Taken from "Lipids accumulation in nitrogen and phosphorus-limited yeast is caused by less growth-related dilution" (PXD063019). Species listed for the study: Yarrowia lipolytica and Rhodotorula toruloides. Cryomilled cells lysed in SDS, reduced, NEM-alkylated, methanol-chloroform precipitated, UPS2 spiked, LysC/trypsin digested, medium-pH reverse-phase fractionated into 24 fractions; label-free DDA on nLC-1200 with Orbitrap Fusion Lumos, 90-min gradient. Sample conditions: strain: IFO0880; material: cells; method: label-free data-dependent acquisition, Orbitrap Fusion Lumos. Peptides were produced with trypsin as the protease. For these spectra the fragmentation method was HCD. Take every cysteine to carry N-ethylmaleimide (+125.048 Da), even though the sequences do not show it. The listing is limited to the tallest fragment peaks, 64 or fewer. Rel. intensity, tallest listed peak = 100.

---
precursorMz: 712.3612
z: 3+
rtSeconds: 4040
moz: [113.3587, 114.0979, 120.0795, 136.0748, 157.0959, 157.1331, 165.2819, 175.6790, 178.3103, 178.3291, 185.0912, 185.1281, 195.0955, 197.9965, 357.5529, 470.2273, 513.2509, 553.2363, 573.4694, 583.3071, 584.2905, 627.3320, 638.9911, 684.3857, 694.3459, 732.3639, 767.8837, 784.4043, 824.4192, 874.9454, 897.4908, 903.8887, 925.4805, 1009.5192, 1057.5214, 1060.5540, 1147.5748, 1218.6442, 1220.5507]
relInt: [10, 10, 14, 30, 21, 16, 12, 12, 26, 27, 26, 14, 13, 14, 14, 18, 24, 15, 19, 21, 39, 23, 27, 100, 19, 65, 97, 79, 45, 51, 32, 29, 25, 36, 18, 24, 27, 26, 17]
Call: SPTTTIASSAASYLSLAHNSR
Posterior probability: 99%
Molecular formula: C90H147N27O33
Precursor mass error: -1.7 ppm
Matched intensity: 59%
Bond coverage: 12 of 20
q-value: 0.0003
Measured neutral mass: 2134.062 Da
Stretches of unproven order: S1-P2, S8-A11, S15-L16, H18-R21
Annotated peaks: 136.0748 Y immonium, 157.0959 a(2), 157.1331 IA-CO internal, 185.0912 b(2), 185.1281 IA internal, 470.2273 b(5)-H2O, 513.2509 y(4), 583.3071 b(6)-H2O, 584.2905 y(5), 732.3639 y(14)++, 767.8837 y(15)++, 784.4043 y(7), 824.4192 y(16)++, 874.9454 y(17)++, 897.4908 y(8), 925.4805 y(18)++, 1057.5214 b(12)-H2O, 1060.5540 y(9), 1147.5748 y(10)